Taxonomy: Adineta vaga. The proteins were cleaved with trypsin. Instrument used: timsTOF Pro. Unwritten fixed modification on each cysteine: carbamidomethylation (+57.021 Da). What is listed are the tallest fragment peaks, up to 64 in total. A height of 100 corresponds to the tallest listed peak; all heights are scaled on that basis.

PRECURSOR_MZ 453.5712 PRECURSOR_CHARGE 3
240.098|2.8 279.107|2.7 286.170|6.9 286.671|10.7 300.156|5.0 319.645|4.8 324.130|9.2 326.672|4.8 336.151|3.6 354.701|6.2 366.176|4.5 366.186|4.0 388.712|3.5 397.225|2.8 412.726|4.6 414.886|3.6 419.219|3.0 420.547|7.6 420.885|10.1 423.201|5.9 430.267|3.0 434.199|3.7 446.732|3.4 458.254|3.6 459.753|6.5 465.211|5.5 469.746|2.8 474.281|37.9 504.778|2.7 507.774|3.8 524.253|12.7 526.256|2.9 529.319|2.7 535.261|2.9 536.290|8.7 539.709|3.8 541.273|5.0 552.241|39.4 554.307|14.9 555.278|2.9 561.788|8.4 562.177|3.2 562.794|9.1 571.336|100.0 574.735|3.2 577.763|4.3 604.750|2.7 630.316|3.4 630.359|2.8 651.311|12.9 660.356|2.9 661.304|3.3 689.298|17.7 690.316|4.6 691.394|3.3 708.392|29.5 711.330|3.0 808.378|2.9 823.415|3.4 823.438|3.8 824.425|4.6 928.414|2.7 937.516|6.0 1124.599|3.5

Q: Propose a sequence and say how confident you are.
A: VHDALDHPWLR
How sure: near certain

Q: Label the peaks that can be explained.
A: y4^2+ at 286.170 | int DAL at 300.156 | int HDA at 324.130 | y5^2+ at 354.701 | int LDH at 366.176 | int PWL at 397.225 | y10^3+ at 420.547 | y10^3+ isotope at 420.885 | b4 at 423.201 | y7-H2O^2+ at 459.753 | y3 at 474.281 | b5 at 536.290 | y4-NH3 at 554.307 | y9^2+ at 561.788 | y4 at 571.336 | y10^2+ at 630.316 | b6 at 651.311 | y5 at 708.392 | y6 at 823.415